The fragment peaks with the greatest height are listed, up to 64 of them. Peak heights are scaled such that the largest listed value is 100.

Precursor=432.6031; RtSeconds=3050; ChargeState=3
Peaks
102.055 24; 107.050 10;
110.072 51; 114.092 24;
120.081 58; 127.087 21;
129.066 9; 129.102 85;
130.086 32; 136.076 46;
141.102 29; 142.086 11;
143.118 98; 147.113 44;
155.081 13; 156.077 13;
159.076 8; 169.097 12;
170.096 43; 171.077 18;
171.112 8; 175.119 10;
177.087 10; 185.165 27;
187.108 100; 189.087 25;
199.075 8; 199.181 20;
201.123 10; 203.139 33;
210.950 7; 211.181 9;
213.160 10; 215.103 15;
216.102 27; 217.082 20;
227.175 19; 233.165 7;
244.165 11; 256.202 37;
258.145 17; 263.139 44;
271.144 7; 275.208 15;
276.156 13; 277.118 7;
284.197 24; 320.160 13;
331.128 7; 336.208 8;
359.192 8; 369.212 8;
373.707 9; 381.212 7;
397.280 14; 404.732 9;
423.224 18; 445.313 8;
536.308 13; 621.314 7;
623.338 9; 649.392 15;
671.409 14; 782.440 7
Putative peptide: (cam)-LLLVEPEGIKK
ID confidence: good
Elemental formula: C60H106N14O17; Calculated monoisotopic mass: 1294.7860 Da; Precursor mass error: +1.1 ppm; Matched intensity: 31%; Measured neutral mass: 1294.787 Da; Stretches of unproven order: V4-E5, P6-E7, G8-I9
Annotation: 102.055: E immonium | 129.102: y1-H2O | 130.086: y1-NH3 | 143.118: a1 | 147.113: y1 | 171.112: b1 | 256.202: a2 | 275.208: y2 | 284.197: b2 | 336.208: y6²⁺ | 397.280: b3 | 445.313: y4 | 671.409: y6 | 782.440: y7-H2O

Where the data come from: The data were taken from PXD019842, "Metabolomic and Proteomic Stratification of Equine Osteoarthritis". Sample organism: Equus caballus. The sample: material: synovial fluid; extract: ProteoMiner depleted. The protease used was trypsin. Recorded on Q Exactive.